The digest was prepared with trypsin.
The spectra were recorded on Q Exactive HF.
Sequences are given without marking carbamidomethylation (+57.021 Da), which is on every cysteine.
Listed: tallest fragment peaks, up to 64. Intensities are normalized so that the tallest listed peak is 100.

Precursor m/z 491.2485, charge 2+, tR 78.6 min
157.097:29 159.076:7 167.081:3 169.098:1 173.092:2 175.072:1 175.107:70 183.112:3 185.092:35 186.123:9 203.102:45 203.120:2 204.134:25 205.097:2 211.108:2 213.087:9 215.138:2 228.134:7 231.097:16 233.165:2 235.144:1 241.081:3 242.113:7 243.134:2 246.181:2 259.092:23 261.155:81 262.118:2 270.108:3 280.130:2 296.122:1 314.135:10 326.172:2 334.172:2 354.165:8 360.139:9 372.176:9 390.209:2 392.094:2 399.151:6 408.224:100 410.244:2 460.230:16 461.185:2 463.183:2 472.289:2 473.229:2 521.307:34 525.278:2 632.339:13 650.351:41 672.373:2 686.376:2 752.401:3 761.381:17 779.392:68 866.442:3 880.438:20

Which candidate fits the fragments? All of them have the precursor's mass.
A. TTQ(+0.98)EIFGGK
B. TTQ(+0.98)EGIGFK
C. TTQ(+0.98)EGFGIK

TTQ(+0.98)EIFGGK (A).

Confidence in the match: 99%
Marked peaks:
a2+ 175.107
b2-H2O+ 185.092
y2-H2O+ 186.123
b2+ 203.102
y2+ 204.134
int FG 205.097
int TQ(+0.98)-H2O 213.087
int EI-CO 215.138
int TQ(+0.98) 231.097
int Q(+0.98)E-H2O 241.081
int EI 243.134
int Q(+0.98)E 259.092
y3+ 261.155
int FGG 262.118
b3-H2O+ 314.135
int Q(+0.98)EI-H2O 354.165
int TQ(+0.98)E 360.139
int Q(+0.98)EI 372.176
y4+ 408.224
b4+ 461.185
y5+ 521.307
y6-H2O+ 632.339
y6+ 650.351
y7-H2O+ 761.381
y7+ 779.392
y8+ 880.438